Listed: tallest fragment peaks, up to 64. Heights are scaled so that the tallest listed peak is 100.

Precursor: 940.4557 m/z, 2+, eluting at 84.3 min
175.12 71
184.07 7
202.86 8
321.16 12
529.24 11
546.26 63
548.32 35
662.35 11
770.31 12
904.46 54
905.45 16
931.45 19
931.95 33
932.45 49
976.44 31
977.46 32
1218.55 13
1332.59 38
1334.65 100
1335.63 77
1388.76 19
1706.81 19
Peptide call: SGGSTRPGFEGGQNPLYR 90%
Modified residues: none | Error: -0.2 ppm | Share of listed intensity explained: 78% | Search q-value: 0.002 | Observed mass: 1878.897 Da
Peak identities:
175.12	y1
184.07	b3-H2O
321.16	y2-NH3
529.24	b6-NH3
546.26	b6
548.32	y4
904.46	y8
931.45	p-H2O++
931.95	p-NH3++
932.45	p-NH3++ iso1
976.44	b10
977.46	b10 iso1
1218.55	b13
1332.59	b14
1334.65	y12

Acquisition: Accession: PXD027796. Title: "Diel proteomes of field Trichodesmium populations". Sample details: organism: Trichodesmium; material: colonies of mixed morphology; setting: open ocean surface, subtropical Atlantic; extract: SDS protein extract, tryptic digest. The peptides result from digestion with trypsin. The spectra were recorded on Q Exactive HF.